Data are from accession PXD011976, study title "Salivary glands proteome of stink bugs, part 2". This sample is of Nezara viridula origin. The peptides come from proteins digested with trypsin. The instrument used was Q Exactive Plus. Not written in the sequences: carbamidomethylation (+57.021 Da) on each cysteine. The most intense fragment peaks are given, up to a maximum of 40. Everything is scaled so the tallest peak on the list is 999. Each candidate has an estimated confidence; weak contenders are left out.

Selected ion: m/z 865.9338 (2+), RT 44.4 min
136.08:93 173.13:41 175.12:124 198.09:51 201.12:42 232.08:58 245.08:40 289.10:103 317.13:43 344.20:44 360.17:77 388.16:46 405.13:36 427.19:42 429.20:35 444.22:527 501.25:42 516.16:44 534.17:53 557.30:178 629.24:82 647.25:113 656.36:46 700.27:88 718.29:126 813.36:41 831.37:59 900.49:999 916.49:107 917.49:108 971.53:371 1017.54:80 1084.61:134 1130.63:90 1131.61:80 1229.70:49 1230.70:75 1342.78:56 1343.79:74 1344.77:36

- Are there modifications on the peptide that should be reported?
  The answer is no.

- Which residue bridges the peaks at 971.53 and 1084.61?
  They sit 113.08 apart, and that matches leucine or isoleucine (L/I) (residue mass 113.08).

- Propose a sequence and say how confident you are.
  ISSDDELAPFVIPGDR - 0.99

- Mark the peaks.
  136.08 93 none
173.13 41 a2
175.12 124 y1
198.09 51 none
201.12 42 b2
232.08 58 none
245.08 40 internal-DE
289.10 103 none
317.13 43 none
344.20 44 internal-PFV
360.17 77 none
388.16 46 none
405.13 36 internal-SSDD
427.19 42 y4-NH3
429.20 35 internal-DELA
444.22 527 y4
501.25 42 none
516.16 44 none
534.17 53 none
557.30 178 y5
629.24 82 b6-H2O
647.25 113 b6
656.36 46 none
700.27 88 none
718.29 126 none
813.36 41 b8-H2O
831.37 59 b8
900.49 999 y8
916.49 107 none
917.49 108 none
971.53 371 y9
1017.54 80 none
1084.61 134 y10
1130.63 90 none
1131.61 80 none
1229.70 49 none
1230.70 75 none
1342.78 56 none
1343.79 74 none
1344.77 36 none

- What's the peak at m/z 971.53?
  The peak at m/z 971.53 is assigned to y9, which represents the last 9 residues (APFVIPGDR), charge 1+.

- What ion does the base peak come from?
  At m/z 900.49 the ion is y8, which denotes the last 8 residues (PFVIPGDR), charge 1+.